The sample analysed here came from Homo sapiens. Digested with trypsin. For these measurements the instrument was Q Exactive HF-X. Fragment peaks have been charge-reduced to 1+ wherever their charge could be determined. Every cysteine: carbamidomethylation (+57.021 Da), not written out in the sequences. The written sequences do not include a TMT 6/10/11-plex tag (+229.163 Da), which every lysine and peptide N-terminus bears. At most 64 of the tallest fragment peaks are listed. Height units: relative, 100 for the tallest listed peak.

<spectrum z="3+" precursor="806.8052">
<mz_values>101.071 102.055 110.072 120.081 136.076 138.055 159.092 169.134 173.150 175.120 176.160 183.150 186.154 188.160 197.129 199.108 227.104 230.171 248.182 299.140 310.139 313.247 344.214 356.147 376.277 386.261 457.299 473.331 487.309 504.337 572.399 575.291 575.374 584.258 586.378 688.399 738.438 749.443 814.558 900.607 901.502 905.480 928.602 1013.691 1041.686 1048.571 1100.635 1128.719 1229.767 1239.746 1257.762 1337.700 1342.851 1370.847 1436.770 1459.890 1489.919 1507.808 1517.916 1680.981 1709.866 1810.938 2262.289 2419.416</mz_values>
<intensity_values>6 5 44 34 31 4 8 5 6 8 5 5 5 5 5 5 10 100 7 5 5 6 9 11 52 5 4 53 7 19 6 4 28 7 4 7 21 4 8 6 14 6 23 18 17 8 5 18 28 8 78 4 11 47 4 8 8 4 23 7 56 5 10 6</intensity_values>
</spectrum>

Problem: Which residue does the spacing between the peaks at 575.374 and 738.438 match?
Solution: Peak-to-peak difference 163.064; matches tyrosine (Y), residue mass 163.063.

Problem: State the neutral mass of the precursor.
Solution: Result 2417.394 Da; calc: (m/z − 1.00728) × 3.

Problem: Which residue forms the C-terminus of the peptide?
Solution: Lysine (K).

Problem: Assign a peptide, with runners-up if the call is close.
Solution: NLKNISELFYYAQK
Probability: 99%

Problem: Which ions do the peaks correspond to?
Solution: 230.171 is intact tag | 1257.762 is b7 | 376.277 is y1 | 1370.847 is b8 | 120.081 is immonium F | 136.076 is immonium Y | 1229.767 is a7 | 575.374 is y3 | 928.602 is b4 | 1517.916 is b9 | 738.438 is y4 | 504.337 is y2 | 1128.719 is b6 | 1013.691 is a5 | 1041.686 is b5 | 901.502 is y5 | 1342.851 is a8 | 344.214 is b1 | 1239.746 is b7-H2O | 1048.571 is y6 | 814.558 is b3 | 1489.919 is a9 | 1680.981 is b10 | 487.309 is y2-NH3 | 900.607 is a4 | 101.071 is immonium Q | 102.055 is immonium E | 457.299 is b2

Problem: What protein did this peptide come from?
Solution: Mitochondrial Rho GTPase 1 (RHOT1, Q8IXI2), residues 151 to 164.